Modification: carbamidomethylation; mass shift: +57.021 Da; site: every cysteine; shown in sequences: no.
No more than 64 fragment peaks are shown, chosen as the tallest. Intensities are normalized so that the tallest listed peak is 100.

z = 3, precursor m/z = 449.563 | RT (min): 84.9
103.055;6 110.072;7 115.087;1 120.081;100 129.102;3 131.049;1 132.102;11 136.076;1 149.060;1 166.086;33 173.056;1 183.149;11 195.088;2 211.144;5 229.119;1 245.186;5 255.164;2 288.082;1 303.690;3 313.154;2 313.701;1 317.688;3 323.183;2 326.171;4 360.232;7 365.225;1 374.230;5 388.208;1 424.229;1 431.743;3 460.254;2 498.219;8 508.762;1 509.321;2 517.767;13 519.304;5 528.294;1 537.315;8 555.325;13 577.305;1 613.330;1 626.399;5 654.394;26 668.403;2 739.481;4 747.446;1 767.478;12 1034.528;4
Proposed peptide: HGKTIPIDGDFF
Match confidence: very high
Other contenders: n/a
Mods: none | Calculated monoisotopic mass: 1345.6667 Da | Matched intensity: 68% | Bond coverage: 10 of 11 | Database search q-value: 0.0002 | Source protein: Aldehyde dehydrogenase, mitochondrial (ALDH2, P05091) | Protein positions: 157-168 | Protein's organism: Homo sapiens | Stretches of unproven order: H1-G2
Peak identities:
- immonium F, 120.081
- y1, 166.086
- b10^2, 517.767
- int IP-CO, 183.149
- b5, 537.315
- int PIDGD, 498.219
- immonium H, 110.072
- int IP, 211.144
- b7^2, 374.230
- b5-H2O, 519.304
- b10, 1034.528
- int PID, 326.171
- b8^2, 431.743
- b6^2, 317.688
- a5, 509.321
- b2, 195.088
- b9^2, 460.254
- b3, 323.183
- y2, 313.154
- int DGD, 288.082
- int ID, 229.119
- b10-H2O^2, 508.762
- b7-H2O^2, 365.225
- b4, 424.229
- int DG, 173.056
- b7, 747.446

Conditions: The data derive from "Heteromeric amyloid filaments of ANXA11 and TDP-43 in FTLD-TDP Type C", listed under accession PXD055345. Organism: Homo sapiens. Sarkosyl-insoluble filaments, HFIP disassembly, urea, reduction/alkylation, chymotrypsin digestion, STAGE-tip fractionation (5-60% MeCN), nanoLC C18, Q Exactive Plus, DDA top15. Experimental condition: material: prefrontal cortex, sarkosyl-insoluble filament extract; clinical group: FTLD-TDP type C; extract: sarkosyl-insoluble, chymotrypsin digest; fraction: 3. Digestion of the proteins employed chymotrypsin. Fragmentation was carried out by HCD, with Q Exactive Plus as the instrument.